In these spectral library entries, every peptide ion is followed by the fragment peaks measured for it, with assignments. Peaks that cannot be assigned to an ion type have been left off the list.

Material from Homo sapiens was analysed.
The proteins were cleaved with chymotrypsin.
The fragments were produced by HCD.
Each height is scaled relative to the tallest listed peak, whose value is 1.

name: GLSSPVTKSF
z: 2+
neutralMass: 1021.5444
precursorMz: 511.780
MZ: [120.081,143.118,147.077,157.061,166.087,169.134,171.113,175.072,197.129,230.151,240.135,253.119,258.146,280.167,284.161,298.177,317.183,327.168,330.691,339.696,345.178,371.194,374.207,381.215,383.212,385.210,417.723,426.273,464.252,482.263,502.776,581.331,624.337,660.374,678.384,747.405,765.416,834.438,852.449,857.475]
RelativeIntensity: [0.12,0.97,0.07,0.11,0.17,0.06,0.59,0.08,0.07,0.35,0.23,0.11,0.14,0.02,0.03,0.14,0.04,0.26,0.03,0.88,0.03,0.04,0.05,0.21,0.09,0.05,0.08,0.26,0.03,0.35,0.06,0.12,0.03,0.05,1.00,0.03,0.22,0.04,0.39,0.09]
ion: ["imm(F)","a2","int SS-CO","int SS-H2O","y1","int PV-CO","b2","int SS","int PV","a3","b3-H2O","y2","b3","int PVT-H2O","int SPV","int PVT","a4","b4-H2O","y6-H2O++","y6++","b4","int SSPV","y7-H2O++","y3","y7++","int LSSP","y8-H2O++","int PVTK","y4-H2O","y4","parent-H2O++","y5","b7-H2O","y6-H2O","y6","y7-H2O","y7","y8-H2O","y8","b9"]
Estimated confidence: near certain

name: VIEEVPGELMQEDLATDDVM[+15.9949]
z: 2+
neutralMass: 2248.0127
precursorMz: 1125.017
MZ: [166.054,185.165,201.124,213.160,243.135,259.093,265.122,284.125,332.110,340.151,342.204,358.162,372.178,380.150,397.210,403.147,431.179,443.252,471.247,495.177,528.250,542.320,570.315,578.215,596.225,649.252,656.310,667.264,780.347,853.433,966.517,1097.558,1152.476,1225.617,1615.720,1661.708,1679.719]
RelativeIntensity: [0.53,0.15,0.07,0.25,0.07,0.22,0.36,0.08,0.20,0.11,0.22,0.34,0.17,0.09,0.15,0.12,0.17,0.13,1.00,0.13,0.12,0.21,0.41,0.07,0.28,0.09,0.20,0.22,0.08,0.14,0.16,0.09,0.07,0.07,0.11,0.11,0.42]
ion: ["y1","a2","y2-CH4SO","b2","int IE","int EE","y2","int PGE","int TDD","int EEV-H2O","b3","int EEV","int IEE","y3","int PGEL","int ATDD","y4-CH4SO","a4","b4","y4","int PGELM","a5","b5","y5-H2O","y5","y6-H2O","int PGELMQ","y6","y7","b8","b9","b10","y10","b11","y15-CH4SO","y15-H2O","y15"]
Estimated confidence: near certain

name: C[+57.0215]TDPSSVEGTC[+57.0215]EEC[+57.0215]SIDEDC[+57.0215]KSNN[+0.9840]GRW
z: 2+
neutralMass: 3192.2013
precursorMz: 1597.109
MZ: [359.103,361.199,377.114,418.221,500.237,515.238,533.249,561.199,630.221,647.292,648.231,729.290,734.324,747.300,858.333,862.419,876.343,1022.451,1034.414,1137.478,1159.445,1159.947,1215.462,1266.521,1317.019,1317.519,1381.548,1400.055,1400.555,1409.059,1452.531,1581.662,1582.666,1588.107,1588.608,1589.105,1741.696,1870.739,1871.742,1927.706,1928.707]
RelativeIntensity: [0.03,0.03,0.07,1.00,0.05,0.05,0.22,0.03,0.03,0.09,0.03,0.08,0.24,0.10,0.03,0.06,0.11,0.37,0.04,0.10,0.05,0.09,0.03,0.21,0.05,0.10,0.13,0.05,0.20,0.36,0.03,0.04,0.05,0.03,0.31,0.66,0.05,0.03,0.04,0.03,0.04]
ion: ["b3-H2O","y2","b3","y3","int PSSVE","y4-H2O","y4","b5","b6-H2O","y5","b6","b7-H2O","y6","b7","b8-H2O","y7","b8","y8","b10","y9","y19++","y19++ iso1","y20-NH3++","y10","y22++","y22++ iso1","y11","y24-H2O++","y24-NH3++","y24++","b13","y13","y13 iso1","parent-H2O++","parent-NH3++","parent-NH3++ iso1","y14","y15","y15 iso1","b17","b17 iso1"]
Estimated confidence: near certain

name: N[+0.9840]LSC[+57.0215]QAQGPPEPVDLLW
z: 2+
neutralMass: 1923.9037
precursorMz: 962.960
MZ: [159.092,169.134,197.129,201.124,205.097,227.103,227.176,229.119,289.097,312.156,316.151,318.182,324.156,342.203,376.129,381.178,425.240,447.167,458.171,520.278,538.325,604.241,635.305,657.268,675.278,742.415,785.328,786.312,803.337,842.347,843.333,860.358,1065.563,1122.585,1165.497,1166.484,1183.507,1379.628,1494.657,1607.740]
RelativeIntensity: [0.16,0.12,0.08,0.21,0.53,0.10,0.10,0.31,0.16,1.00,0.10,0.60,0.25,0.13,0.15,0.13,0.53,0.10,0.08,0.19,0.31,0.25,0.62,0.15,0.57,0.48,0.12,0.14,0.63,0.16,0.10,0.60,0.79,0.54,0.14,0.20,0.78,0.12,0.20,0.20]
ion: ["imm(W)","int PV-CO","int PV","a2","y1","int PE","int LL","b2","int C[+57.0215]Q","int PVD","b3","y2","int PPE","int DLL","int SC[+57.0215]Q","int GPPE","int PVDL","int SC[+57.0215]QA","b4-H2O","int PPEPV","int PVDLL","b5","int PPEPVD","b6-H2O","b6","y6","b7-H2O","b7-NH3","b7","b8-H2O","b8-NH3","b8","y9","y10","b11-H2O","b11-NH3","b11","b13","b14","b15"]
Estimated confidence: near certain

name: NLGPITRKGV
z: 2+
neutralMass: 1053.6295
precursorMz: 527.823
MZ: [127.087,143.118,155.082,171.113,200.140,211.108,228.135,268.130,285.157,303.204,385.749,405.254,414.260,459.305,470.802,519.311,560.353,596.390,653.411,673.437,753.464,770.490,809.501,810.487,827.512]
RelativeIntensity: [0.02,0.04,0.03,0.03,0.62,0.05,0.36,0.04,0.08,0.02,0.23,0.02,0.60,0.03,0.14,0.09,0.14,0.02,0.03,0.07,0.01,0.48,0.01,0.03,1.00]
ion: ["int GP-CO","int LG-CO","int GP","int LG","a2","b2-NH3","b2","b3-NH3","b3","y3","y7++","y8-H2O++","y8++","y4","y9++","parent-NH3++","y5","int PITRK","int PITRKG","y6","y7-NH3","y7","y8-H2O","y8-NH3","y8"]
Estimated confidence: near certain